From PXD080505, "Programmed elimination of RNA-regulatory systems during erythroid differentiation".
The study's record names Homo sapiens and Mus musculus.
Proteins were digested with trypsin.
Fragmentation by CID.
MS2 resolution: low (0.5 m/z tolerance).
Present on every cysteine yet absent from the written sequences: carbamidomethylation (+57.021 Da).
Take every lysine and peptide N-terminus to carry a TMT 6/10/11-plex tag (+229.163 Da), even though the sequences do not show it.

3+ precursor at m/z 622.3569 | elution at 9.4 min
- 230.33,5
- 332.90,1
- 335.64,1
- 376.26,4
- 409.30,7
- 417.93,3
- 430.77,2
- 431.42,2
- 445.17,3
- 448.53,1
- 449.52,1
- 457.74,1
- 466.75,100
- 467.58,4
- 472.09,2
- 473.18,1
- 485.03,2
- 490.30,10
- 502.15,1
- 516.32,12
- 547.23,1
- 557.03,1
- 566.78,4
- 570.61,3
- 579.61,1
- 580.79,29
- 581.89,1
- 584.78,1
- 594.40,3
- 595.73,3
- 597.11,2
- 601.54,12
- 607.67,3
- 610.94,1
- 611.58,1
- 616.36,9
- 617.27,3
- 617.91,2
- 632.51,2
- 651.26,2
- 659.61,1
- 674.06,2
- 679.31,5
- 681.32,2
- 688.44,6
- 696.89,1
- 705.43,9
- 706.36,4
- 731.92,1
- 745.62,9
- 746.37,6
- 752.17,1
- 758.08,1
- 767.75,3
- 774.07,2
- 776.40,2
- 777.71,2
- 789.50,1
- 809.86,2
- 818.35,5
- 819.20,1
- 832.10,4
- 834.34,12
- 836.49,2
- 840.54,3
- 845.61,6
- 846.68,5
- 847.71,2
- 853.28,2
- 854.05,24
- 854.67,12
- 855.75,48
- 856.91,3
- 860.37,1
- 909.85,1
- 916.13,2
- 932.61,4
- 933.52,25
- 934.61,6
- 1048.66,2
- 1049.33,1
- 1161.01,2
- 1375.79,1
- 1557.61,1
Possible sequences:
1. TKEDVESQNK (prob. 99%)
Theoretical neutral mass: 1864.0510 Da
Precursor mass error: -1.2 ppm
Intensity explained: 43%
Bonds covered: 5 of 9
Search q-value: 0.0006
Assignments: 466.75 -> b4++, 933.52 -> y6, 516.32 -> b5++, 834.34 -> y5, 490.30 -> y2, 616.36 -> precursor-H2O+++, 705.43 -> y4, 745.62 -> b9++, 934.61 -> y6 M+1, 376.26 -> y1, 932.61 -> b4, 706.36 -> y4 M+1, 417.93 -> y5++